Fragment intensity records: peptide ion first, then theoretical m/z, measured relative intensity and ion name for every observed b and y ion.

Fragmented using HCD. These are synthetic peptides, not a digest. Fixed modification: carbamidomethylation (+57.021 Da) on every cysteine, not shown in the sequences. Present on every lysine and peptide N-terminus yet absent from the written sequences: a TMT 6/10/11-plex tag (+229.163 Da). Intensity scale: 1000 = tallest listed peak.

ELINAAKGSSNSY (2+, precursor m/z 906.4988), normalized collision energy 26
• 359.213, 710 [b_1]
• 472.297, 680 [b_2]
• 585.381, 820 [b_3]
• 599.882, 900 [b_7(2+)]
• 614.242, 80 [y_6]
• 628.392, 270 [b_8(2+)]
• 671.908, 410 [b_9(2+)]
• 699.424, 320 [b_4]
• 715.424, 340 [b_10(2+)]
• 770.461, 340 [b_5]
• 772.446, 770 [b_11(2+)]
• 815.962, 1000 [b_12(2+)]
• 841.498, 280 [b_6]
• 971.500, 270 [y_7]
• 1042.537, 320 [y_8]
• 1113.574, 210 [y_9]
• 1198.756, 80 [b_7]
• 1227.617, 380 [y_10]
• 1340.701, 140 [y_11]
• 1453.785, 140 [y_12]

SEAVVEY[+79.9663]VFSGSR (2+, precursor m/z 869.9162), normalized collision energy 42
• 175.119, 1000 [y_1]
• 262.151, 180 [y_2]
• 317.202, 410 [b_1]
• 319.172, 250 [y_3]
• 406.204, 220 [y_4]
• 446.245, 800 [b_2]
• 517.282, 910 [b_3]
• 553.273, 220 [y_5]
• 616.350, 920 [b_4]
• 652.341, 130 [y_6]
• 715.419, 470 [b_5]
• 844.461, 630 [b_6]
• 895.371, 180 [y_7]
• 1087.491, 240 [b_7]
• 1123.482, 160 [y_9]
• 1293.588, 100 [y_11]

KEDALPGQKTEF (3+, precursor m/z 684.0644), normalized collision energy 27
• 166.086, 10 [y_1]
• 294.218, 10 [b_1(2+)]
• 358.739, 50 [b_2(2+)]
• 416.252, 710 [b_3(2+)]
• 451.771, 260 [b_4(2+)]
• 508.313, 1000 [b_5(2+)]
• 518.287, 530 [y_7(2+)]
• 556.839, 60 [b_6(2+)]
• 574.829, 30 [y_8(2+)]
• 585.350, 40 [b_7(2+)]
• 649.379, 50 [b_8(2+)]
• 753.434, 40 [y_4]
• 828.008, 20 [b_9(2+)]
• 831.498, 30 [b_3]
• 881.493, 20 [y_5]
• 902.535, 50 [b_4]
• 938.514, 60 [y_6]
• 1015.619, 170 [b_5]
• 1035.567, 340 [y_7]
• 1148.651, 10 [y_8]
• 1219.688, 100 [y_9]

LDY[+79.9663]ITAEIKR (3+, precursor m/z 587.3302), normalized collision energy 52
• 175.119, 580 [y_1]
• 266.692, 30 [y_2(2+)]
• 323.234, 60 [y_3(2+)]
• 343.254, 210 [b_1]
• 387.755, 20 [y_4(2+)]
• 423.274, 20 [y_5(2+)]
• 458.281, 1000 [b_2]
• 473.798, 20 [y_6(2+)]
• 532.377, 10 [y_2]
• 645.461, 30 [y_3]
• 701.311, 220 [b_3]
• 774.503, 20 [y_4]
• 814.395, 40 [b_4]
• 845.541, 20 [y_5]
• 915.443, 20 [b_5]
• 946.588, 40 [y_6]
• 1059.672, 10 [y_7]

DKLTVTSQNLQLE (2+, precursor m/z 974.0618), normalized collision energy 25
• 148.060, 10 [y_1]
• 261.145, 10 [y_2]
• 345.197, 50 [b_1]
• 389.203, 50 [y_3]
• 558.855, 10 [b_6(2+)]
• 616.330, 10 [y_5]
• 666.400, 40 [b_8(2+)]
• 723.422, 180 [b_9(2+)]
• 779.964, 380 [b_10(2+)]
• 815.539, 10 [b_3]
• 831.421, 10 [y_7]
• 843.993, 1000 [b_11(2+)]
• 900.535, 590 [b_12(2+)]
• 916.587, 20 [b_4]
• 932.468, 20 [y_8]
• 1015.655, 50 [b_5]
• 1116.703, 30 [b_6]
• 1331.793, 20 [b_8]
• 1445.836, 20 [b_9]
• 1558.921, 20 [b_10]

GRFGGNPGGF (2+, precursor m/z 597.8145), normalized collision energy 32
• 166.086, 127 [y_1]
• 223.108, 127 [y_2]
• 280.129, 70 [y_3]
• 352.706, 56 [b_5(2+)]
• 377.182, 1000 [y_4]
• 409.727, 662 [b_6(2+)]
• 443.293, 70 [b_2]
• 458.254, 296 [b_7(2+)]
• 486.764, 704 [b_8(2+)]
• 515.275, 676 [b_9(2+)]
• 647.383, 42 [b_4]
• 704.404, 141 [b_5]
• 818.447, 859 [b_6]
• 972.521, 127 [b_8]
• 1029.543, 127 [b_9]